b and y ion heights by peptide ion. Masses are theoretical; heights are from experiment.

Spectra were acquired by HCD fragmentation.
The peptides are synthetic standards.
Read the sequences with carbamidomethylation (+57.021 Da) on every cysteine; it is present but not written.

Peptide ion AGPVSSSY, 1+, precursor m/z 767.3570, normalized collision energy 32
129.066 | 2 (b2)
182.081 | 8 (y1)
226.119 | 100 (b3)
269.113 | 34 (y2)
325.187 | 43 (b4)
356.145 | 3 (y3)
412.219 | 39 (b5)
443.177 | 15 (y4)
499.251 | 13 (b6)
542.246 | 2 (y5)
586.283 | 6 (b7)
639.298 | 48 (y6)
696.320 | 7 (y7)

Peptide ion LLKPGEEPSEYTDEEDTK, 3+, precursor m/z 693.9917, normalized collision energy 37
147.113 | 33 (y1)
227.175 | 21 (b2)
248.160 | 91 (y2)
355.270 | 5 (b3)
363.187 | 38 (y3)
492.230 | 28 (y4)
621.273 | 44 (y5)
657.273 | 5 (y11(2+))
736.300 | 57 (y6)
767.430 | 37 (b7)
837.347 | 100 (y7)
863.352 | 6 (y15(2+))
951.515 | 11 (b9)
1000.411 | 78 (y8)
1080.557 | 12 (b10)
1129.453 | 17 (y9)
1216.485 | 20 (y10)
1313.538 | 17 (y11)

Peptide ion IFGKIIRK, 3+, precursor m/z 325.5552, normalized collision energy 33
147.113 | 11 (y1)
265.195 | 5 (y4(2+))
303.214 | 12 (y2)
329.242 | 8 (y5(2+))
357.753 | 25 (y6(2+))
416.298 | 48 (y3)
431.287 | 11 (y7(2+))
446.276 | 7 (b4)
529.382 | 100 (y4)
657.477 | 17 (y5)
714.498 | 46 (y6)

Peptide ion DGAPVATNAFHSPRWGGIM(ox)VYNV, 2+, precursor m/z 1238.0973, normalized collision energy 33
173.056 | 26 (b2)
232.129 | 24 (y2)
244.093 | 75 (b3)
341.146 | 100 (b4)
395.193 | 26 (y3)
440.214 | 61 (b5)
511.251 | 45 (b6)
612.299 | 30 (b7)
726.342 | 14 (b8)
797.379 | 51 (b9)
917.953 | 46 (b18(2+))
944.447 | 17 (b10)
982.975 | 20 (y17(2+))
991.471 | 81 (b19(2+))
1018.494 | 26 (y18(2+))
1041.005 | 35 (b20(2+))
1081.506 | 52 (b11)
1116.555 | 56 (y20(2+))
1122.536 | 42 (b21(2+))
1168.538 | 55 (b12)
1180.584 | 35 (y22(2+))
1307.656 | 53 (y11)
1394.688 | 53 (y12)

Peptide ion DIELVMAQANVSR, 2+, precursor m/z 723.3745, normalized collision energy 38
175.119 | 20 (y1)
229.118 | 79 (b2)
262.151 | 14 (y2)
358.161 | 81 (b3)
361.219 | 4 (y3)
471.245 | 21 (b4)
475.262 | 9 (y4)
546.299 | 18 (y5)
570.313 | 4 (b5)
674.358 | 24 (y6)
745.395 | 53 (y7)
876.436 | 100 (y8)
975.504 | 52 (y9)
1088.588 | 17 (y10)
1217.631 | 11 (y11)

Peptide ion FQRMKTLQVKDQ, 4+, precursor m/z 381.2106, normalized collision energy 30
147.076 | 34 (y1)
262.103 | 35 (y2)
276.134 | 11 (b2)
346.189 | 12 (b5(2+))
390.198 | 82 (y3)
396.713 | 37 (b6(2+))
416.232 | 18 (y7(2+))
432.235 | 21 (b3)
453.255 | 100 (b7(2+))
458.922 | 34 (y11(3+))
459.255 | 32 (b11(3+))
480.280 | 7 (y8(2+))
489.267 | 65 (y4)
517.284 | 15 (b8(2+))
563.276 | 11 (b4)
566.818 | 17 (b9(2+))
691.371 | 34 (b5)
730.409 | 6 (y6)
792.419 | 6 (b6)

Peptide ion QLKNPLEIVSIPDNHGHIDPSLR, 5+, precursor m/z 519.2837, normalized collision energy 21
236.648 | 4 (y4(2+))
242.150 | 2 (b2)
291.174 | 19 (b5(2+))
347.716 | 11 (b6(2+))
382.532 | 10 (y10(3+))
412.237 | 17 (b7(2+))
447.743 | 1 (y8(2+))
453.225 | 52 (y12(3+))
468.779 | 11 (b8(2+))
472.288 | 23 (y4)
484.288 | 5 (b4)
490.920 | 9 (y13(3+))
516.273 | 48 (y9(2+))
518.313 | 5 (b9(2+))
519.930 | 20 (y14(3+))
552.953 | 31 (y15(3+))
561.830 | 4 (b10(2+))
573.294 | 3 (y10(2+))
581.341 | 2 (b5)
587.315 | 2 (y5)
590.648 | 16 (y16(3+))
630.808 | 3 (y11(2+))
633.662 | 19 (y17(3+))
679.334 | 100 (y12(2+))
694.425 | 3 (b6)
735.876 | 6 (y13(2+))
779.392 | 33 (y14(2+))
823.467 | 6 (b7)
828.926 | 14 (y15(2+))